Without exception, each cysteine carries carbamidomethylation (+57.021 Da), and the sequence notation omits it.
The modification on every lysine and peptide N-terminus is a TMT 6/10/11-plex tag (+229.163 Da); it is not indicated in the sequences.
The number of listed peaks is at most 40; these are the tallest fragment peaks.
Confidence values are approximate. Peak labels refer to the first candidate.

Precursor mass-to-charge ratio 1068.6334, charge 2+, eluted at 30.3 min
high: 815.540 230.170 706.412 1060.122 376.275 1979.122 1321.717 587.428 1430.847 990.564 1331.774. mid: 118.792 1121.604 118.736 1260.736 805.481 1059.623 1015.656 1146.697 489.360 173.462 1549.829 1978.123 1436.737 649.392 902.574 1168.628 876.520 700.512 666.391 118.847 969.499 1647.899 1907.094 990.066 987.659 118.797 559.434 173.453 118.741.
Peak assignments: 376.275 -> y1 +K; 489.360 -> y2 +L; 649.392 -> y3 +C; 706.412 -> y4 +G; 805.481 -> y5 +V; 876.520 -> y6 +A; 990.564 -> y7 +N; 1121.604 -> y8 +M; 1321.717 -> y10 +SL; 1436.737 -> y11 +D; 1549.829 -> y12 +I; 587.428 -> b1 +K; 700.512 -> b2 +I; 815.540 -> b3 +D; 902.574 -> b4 +S; 1015.656 -> b5 +L; 1146.697 -> b6 +M; 1260.736 -> b7 +N; 1331.774 -> b8 +A; 666.391 -> b8++; 1430.847 -> b9 +V; 1647.899 -> b11 +GC; 559.434 -> a1; 987.659 -> a5; 1059.623 -> parent-H2O++; 1060.122 -> parent-NH3++; 230.170 -> tag ion
Candidates:
#1 KIDSLMNAVGCLK (confidence 0.99)
Modifications: only the fixed ones | Chemical formula: C85[13C]12H169N20[15N]3O25S2 | Theoretical neutral mass: 2135.2415 Da | Mass error: +5.0 ppm | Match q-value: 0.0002 | Precursor neutral mass: 2135.252 Da | Stretches of unproven order: none

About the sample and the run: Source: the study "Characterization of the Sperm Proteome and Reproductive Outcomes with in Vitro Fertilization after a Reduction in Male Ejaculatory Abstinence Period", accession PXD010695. The biological material was derived from Homo sapiens. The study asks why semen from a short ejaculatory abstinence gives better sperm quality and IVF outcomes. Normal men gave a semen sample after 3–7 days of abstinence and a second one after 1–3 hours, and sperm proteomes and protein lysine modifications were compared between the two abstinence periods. Sample conditions: material: sperm from semen; clinical group: normal. Digested with trypsin. Acquisition: HCD on Orbitrap Fusion.